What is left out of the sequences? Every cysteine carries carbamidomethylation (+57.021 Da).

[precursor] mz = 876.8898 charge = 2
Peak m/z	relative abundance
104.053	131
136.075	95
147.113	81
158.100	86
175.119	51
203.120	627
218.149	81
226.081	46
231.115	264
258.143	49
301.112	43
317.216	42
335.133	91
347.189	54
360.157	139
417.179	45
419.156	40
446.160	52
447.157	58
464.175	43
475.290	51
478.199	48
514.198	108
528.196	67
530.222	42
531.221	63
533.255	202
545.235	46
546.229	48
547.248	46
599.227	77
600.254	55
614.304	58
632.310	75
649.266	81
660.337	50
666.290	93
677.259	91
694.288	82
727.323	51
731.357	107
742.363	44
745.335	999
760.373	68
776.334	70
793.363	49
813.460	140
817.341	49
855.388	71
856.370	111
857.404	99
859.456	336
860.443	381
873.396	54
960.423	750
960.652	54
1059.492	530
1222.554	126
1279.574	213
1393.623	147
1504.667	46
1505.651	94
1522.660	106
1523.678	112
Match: MVENGYVSQPDGEEAK - 0.99
Theoretical neutral mass: 1751.7672 Da; Bond coverage: 12 of 15; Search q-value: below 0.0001; Residues whose order the peaks leave open: M1-V2, P10-D11, G12-E13
Peak identities:
* 745.335 = y7
* 960.423 = y9
* 203.120 = a2
* 1059.492 = y10
* 231.115 = b2
* 1279.574 = y12
* 533.255 = y5
* 1393.623 = y13
* 360.157 = b3
* 104.053 = M immonium
* 1222.554 = y11
* 856.370 = y8-17
* 514.198 = b5-17
* 1522.660 = y14
* 136.075 = Y immonium
* 666.290 = a6
* 335.133 = internal NGY
* 677.259 = b6-17
* 694.288 = b6
* 147.113 = y1
* 218.149 = y2
* 599.227 = internal PDGEEA
* 855.388 = y8-18
* 776.334 = b7-17
* 528.196 = internal PDGEE
* 531.221 = b5
* 347.189 = y3
* 873.396 = y8
* 727.323 = y7-18
* 301.112 = internal ENG
* 464.175 = internal ENGY

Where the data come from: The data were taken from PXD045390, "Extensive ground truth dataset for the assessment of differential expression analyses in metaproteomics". Proteins were digested with trypsin. Setup: Orbitrap Exploris 480, HCD.